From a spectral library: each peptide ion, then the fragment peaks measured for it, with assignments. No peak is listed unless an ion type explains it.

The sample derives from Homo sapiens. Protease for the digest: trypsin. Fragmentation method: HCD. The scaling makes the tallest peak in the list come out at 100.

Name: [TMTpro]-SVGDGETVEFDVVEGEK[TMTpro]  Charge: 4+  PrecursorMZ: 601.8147
120.08	20.2% [immonium F],
159.08	14.9% [internal-GE-CO],
169.06	14.7% [internal-GE-H2O],
173.06	8.4% [internal-GD],
173.13	15.6% [internal-TV-CO],
187.07	29.5% [internal-GE],
187.11	8.1% [internal-DV-CO],
201.12	26.4% [internal-TV],
215.10	5.6% [internal-DV],
229.12	27.4% [internal-VE],
230.08	5.4% [internal-GDG],
263.10	14.5% [internal-FD],
281.68	16.7% [y2-H2O++],
305.21	17.2% [tag ion],
330.16	6.9% [internal-ETV],
362.17	8.3% [internal-FDV],
374.14	22.9% [internal-EFD-H2O],
392.14	18.6% [internal-EFD],
392.25	32.1% [b1],
451.32	100.0% [y1],
463.32	6.5% [a2],
473.30	5.5% [b2-H2O],
491.21	13.4% [internal-VEFD],
491.31	32.0% [b2],
548.34	24.4% [b3],
562.35	7.3% [y2-H2O],
580.36	23.8% [y2],
637.38	83.6% [y3],
663.36	53.6% [b4],
720.38	49.7% [b5],
748.42	18.8% [y4-H2O],
766.43	48.7% [y4],
821.43	7.5% [a6],
849.43	46.9% [b6],
865.50	15.9% [y5],
932.46	37.2% [b7-H2O],
950.47	27.8% [b7],
1031.54	6.7% [b8-H2O],
1049.54	11.6% [b8]
Probability correct: 99%

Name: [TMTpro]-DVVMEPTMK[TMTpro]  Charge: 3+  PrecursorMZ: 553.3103
171.11	25.4% [internal-PT-CO],
181.10	8.1% [internal-PT-H2O],
199.11	19.8% [internal-PT],
420.24	44.5% [b1],
451.32	64.7% [y1],
519.31	63.6% [b2],
582.36	52.0% [y2],
590.39	9.7% [a3],
618.38	100.0% [b3],
683.41	32.1% [y3],
749.42	49.4% [b4],
780.47	24.2% [y4],
878.46	26.0% [b5]
Probability correct: 99%

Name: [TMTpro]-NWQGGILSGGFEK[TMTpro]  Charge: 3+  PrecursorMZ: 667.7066
120.08	69.6% [immonium F],
159.09	13.0% [immonium W],
305.22	16.9% [tag ion],
419.26	75.5% [b1],
451.32	69.1% [y1],
580.36	52.2% [y2],
605.33	18.1% [b2],
733.40	33.6% [b3],
784.45	22.1% [y4],
790.41	15.4% [b4],
841.47	34.2% [y5],
847.44	100.0% [b5],
928.51	30.0% [y6],
932.53	18.4% [a6],
960.52	54.6% [b6]
Probability correct: 99%